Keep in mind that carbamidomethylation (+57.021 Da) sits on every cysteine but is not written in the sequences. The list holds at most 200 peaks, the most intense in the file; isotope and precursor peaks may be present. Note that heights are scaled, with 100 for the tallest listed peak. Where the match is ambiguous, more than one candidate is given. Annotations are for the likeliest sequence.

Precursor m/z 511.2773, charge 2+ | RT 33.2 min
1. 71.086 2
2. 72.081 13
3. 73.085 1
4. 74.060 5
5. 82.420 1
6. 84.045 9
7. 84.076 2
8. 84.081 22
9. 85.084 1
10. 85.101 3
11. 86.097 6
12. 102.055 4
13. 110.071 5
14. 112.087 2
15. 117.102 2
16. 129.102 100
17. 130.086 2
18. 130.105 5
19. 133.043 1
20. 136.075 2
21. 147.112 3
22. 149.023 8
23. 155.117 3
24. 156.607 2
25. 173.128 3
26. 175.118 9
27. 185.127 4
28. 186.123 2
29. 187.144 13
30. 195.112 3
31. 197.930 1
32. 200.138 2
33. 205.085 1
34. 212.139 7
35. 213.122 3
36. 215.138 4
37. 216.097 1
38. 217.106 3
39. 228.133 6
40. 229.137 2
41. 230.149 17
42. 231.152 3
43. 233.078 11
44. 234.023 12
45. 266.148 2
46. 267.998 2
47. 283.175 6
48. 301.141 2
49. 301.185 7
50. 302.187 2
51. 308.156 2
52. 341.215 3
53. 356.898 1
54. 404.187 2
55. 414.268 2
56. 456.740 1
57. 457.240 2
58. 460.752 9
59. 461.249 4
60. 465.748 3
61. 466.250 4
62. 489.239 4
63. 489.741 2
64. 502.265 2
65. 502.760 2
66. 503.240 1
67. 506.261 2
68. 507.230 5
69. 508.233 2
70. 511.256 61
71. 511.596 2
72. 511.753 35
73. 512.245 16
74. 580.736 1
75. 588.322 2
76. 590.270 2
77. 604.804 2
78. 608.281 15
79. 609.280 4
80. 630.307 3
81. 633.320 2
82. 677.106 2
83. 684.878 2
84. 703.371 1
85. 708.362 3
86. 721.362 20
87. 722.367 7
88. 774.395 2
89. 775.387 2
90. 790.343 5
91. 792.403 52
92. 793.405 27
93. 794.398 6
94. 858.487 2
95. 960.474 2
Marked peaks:
y7 792.403
y7 iso1 793.405
immonium K-NH3 84.081
y6 721.362
b2 230.149
y5 608.281
y1 175.118
y8 2+ 460.752
b2-H2O 212.139
b3 301.185
y6 iso1 722.367
immonium L/I 86.097
b3-H2O 283.175
a1 74.060
y4 507.230
y5 iso1 609.280
y8 2+ iso1 461.249
b2 iso1 231.152
b2-NH3 213.122
p-NH3 2+ 502.760
immonium R-NH3 112.087
p-H2O 2+ 502.265
y4 iso1 508.233
b4 414.268
b3 iso1 302.187
y5-H2O 590.270
y7-H2O 774.395
immonium K-NH3 iso1 85.084
Putative peptide: TKALTNMSR
Certainty: 99%
Formula: C41H76N14O14S; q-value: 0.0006; Protein's organism: Homo sapiens; Observed mass: 1020.540 Da; Order not fixed by the main ion series: N6-S8

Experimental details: Species in the dataset: Homo sapiens and Mus musculus. Digestion protease: trypsin. The mass spectrometer was Q Exactive.